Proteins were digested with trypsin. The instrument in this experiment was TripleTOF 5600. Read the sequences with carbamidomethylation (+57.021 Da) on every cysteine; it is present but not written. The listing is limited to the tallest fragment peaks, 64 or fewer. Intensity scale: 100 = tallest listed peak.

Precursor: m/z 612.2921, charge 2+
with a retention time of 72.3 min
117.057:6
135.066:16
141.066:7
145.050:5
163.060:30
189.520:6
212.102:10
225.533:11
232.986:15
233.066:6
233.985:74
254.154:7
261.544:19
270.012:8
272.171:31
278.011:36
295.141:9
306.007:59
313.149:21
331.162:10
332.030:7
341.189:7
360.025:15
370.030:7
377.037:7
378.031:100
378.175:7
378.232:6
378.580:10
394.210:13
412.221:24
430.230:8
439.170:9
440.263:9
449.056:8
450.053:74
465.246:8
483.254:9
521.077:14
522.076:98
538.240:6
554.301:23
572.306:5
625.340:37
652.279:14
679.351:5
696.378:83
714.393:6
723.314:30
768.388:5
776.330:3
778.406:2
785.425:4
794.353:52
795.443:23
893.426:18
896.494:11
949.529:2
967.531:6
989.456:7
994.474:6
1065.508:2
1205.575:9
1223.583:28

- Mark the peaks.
    141.066 b2-H2O
  212.102 b3-H2O
  272.171 y2
  313.149 b4-H2O
  331.162 b4
  341.189 y3-H3PO4
  412.221 b5-H2O
  430.230 b5
  439.170 y3
  440.263 y4-H3PO4
  483.254 b6-H2O
  538.240 y4
  554.301 b7-H2O
  572.306 b7
  625.340 y6-H3PO4
  652.279 y5
  696.378 y7-H3PO4
  723.314 y6
  768.388 b9-NH3
  785.425 b9
  794.353 y7
  795.443 y8-H3PO4
  893.426 y8
  896.494 y9-H3PO4
  967.531 y10-H3PO4
  994.474 y9
  1065.508 y10
  1223.583 parent

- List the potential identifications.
  GTATVAANVS(+79.97)PR - very strong